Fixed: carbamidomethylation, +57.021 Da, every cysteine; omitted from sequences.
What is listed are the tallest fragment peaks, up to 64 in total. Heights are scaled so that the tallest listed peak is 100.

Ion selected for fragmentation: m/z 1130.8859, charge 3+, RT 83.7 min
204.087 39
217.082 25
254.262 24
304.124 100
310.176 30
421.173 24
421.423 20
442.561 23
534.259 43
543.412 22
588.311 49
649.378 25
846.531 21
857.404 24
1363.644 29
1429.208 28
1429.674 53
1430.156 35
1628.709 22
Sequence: IGSEFPGAQVTIKPDKDDEPVFYFGDVEYK (0.60)
Measured neutral mass: 3389.636 Da
Peak labels:
y2	310.176
internal-GSEF	421.173
b5	534.259
y7	857.404
y11	1363.644
y25 2+	1429.208

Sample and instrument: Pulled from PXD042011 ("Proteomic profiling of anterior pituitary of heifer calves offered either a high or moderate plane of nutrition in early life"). Material from Bos taurus was analysed. Sample conditions: material: anterior pituitary; time: 21 weeks of age. Digestion protease: trypsin. Spectra from Q Exactive HF, fragmentation method HCD.